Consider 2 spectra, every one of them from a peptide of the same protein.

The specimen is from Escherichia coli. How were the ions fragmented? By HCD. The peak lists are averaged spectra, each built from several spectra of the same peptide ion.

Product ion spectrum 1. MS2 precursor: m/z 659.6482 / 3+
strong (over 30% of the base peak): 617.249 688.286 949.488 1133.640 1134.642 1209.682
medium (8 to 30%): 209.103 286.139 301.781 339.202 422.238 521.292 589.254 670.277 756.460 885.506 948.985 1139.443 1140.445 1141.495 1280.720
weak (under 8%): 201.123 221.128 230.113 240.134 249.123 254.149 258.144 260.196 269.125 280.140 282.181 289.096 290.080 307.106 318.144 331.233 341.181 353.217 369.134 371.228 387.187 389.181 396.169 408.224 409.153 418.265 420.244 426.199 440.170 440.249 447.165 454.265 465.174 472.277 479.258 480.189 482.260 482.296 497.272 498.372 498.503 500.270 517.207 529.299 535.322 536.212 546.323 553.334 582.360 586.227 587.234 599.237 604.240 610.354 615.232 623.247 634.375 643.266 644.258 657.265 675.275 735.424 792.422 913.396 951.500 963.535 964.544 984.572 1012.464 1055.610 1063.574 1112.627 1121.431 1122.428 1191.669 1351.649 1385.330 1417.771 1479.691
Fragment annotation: y4-NH3²⁺ 201.123, a2 221.128, b2 249.123, y2 260.196, y3 331.233, PLQ internal 339.202, b3 409.153, y4 418.265, b4 480.189, PLQSA internal 497.272, y5-NH3 529.299, y5 546.323, PLQSAI internal 610.354, y7 756.460, y8 885.506, y9 984.572, y10 1055.610, y11 1112.627, y12-H2O 1191.669, y12 1209.682, y13 1280.720
Ranked matches:
* TFC(+57.02)AH(+79.97)APGAVEPLQSAIK (0.99)

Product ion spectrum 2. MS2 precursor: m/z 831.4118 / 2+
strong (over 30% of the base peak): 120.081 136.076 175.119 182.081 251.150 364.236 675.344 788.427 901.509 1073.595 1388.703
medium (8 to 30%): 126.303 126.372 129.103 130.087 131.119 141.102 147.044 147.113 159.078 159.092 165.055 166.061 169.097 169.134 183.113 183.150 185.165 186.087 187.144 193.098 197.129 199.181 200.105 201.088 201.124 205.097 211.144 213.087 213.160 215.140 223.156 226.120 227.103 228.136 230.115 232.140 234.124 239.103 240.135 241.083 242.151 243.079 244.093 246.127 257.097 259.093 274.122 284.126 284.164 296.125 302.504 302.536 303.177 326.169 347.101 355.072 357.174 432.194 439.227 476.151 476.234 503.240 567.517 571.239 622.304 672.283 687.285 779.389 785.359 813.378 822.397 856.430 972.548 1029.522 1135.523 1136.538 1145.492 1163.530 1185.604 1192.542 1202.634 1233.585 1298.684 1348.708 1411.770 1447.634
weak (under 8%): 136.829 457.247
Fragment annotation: y1 175.119, y2 232.140, a2 246.127, b2 274.122, C(+57.02)GE internal 347.101, C(+57.02)GEE internal 476.151, y6 675.344, y7 788.427, y8 901.509, y9 972.548, y10 1073.595, y11-NH3 1185.604, y11 1202.634, y13 1388.703
Ranked matches:
* IC(+57.02)GEETALINSLEGR (0.99)

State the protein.
NADH-quinone oxidoreductase subunit F (nuoF, P31979).

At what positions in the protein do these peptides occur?
ICGEETALINSLEGR (179-193), TFCAHAPGAVEPLQSAIK (396-413).

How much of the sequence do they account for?
In residues: 33 of 445, or 7%.